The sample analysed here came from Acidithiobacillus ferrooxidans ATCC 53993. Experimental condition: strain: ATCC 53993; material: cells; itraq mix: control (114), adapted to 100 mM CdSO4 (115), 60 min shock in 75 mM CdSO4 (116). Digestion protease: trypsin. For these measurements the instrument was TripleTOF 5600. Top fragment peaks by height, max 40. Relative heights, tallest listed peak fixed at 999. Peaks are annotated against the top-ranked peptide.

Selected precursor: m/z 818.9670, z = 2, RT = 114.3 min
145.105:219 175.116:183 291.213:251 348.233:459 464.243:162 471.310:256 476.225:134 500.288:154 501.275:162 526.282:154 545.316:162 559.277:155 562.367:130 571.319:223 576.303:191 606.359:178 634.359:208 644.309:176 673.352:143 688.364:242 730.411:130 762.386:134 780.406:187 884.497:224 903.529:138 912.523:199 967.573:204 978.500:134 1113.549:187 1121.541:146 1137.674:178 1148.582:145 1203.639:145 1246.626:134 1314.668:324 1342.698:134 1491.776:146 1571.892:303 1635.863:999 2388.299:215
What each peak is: 348.233 = y2+, 291.213 = y1+, 571.319 = b4+, 1137.674 = y9+, 500.288 = b3+, 562.367 = y4+
Candidates, best first:
#1 [+144.1021]-VQQAYDLLTLGK[+144.1021] [90%]
Modified residues: an iTRAQ 4-plex tag on the N-terminus and an iTRAQ 4-plex tag on K12 | Theoretical neutral mass: 1635.9439 Da | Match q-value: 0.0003 | Measured neutral mass: 1635.919 Da